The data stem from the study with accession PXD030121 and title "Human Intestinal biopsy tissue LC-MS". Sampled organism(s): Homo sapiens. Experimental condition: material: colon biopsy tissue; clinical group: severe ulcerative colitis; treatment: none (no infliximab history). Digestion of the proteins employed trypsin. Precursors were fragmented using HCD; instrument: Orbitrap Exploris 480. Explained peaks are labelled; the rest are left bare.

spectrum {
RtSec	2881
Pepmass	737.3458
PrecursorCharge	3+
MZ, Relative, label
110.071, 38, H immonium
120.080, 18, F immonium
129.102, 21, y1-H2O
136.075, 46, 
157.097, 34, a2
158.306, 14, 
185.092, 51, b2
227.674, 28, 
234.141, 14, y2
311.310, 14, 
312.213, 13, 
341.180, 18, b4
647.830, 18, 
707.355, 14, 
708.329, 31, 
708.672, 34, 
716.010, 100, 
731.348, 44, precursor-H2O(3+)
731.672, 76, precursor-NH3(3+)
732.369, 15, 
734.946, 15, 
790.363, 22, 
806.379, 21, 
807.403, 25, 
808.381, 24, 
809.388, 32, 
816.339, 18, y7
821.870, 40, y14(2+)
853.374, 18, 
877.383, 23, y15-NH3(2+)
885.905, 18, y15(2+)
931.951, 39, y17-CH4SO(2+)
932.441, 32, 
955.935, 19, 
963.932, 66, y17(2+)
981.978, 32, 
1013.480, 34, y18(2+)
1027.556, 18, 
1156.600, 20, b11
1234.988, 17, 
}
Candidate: SPVGVQPILNEHTFC(+57.02)AGM(+15.99)SK with a sodium ion in place of a proton (+21.982 Da); the site is not settled, about even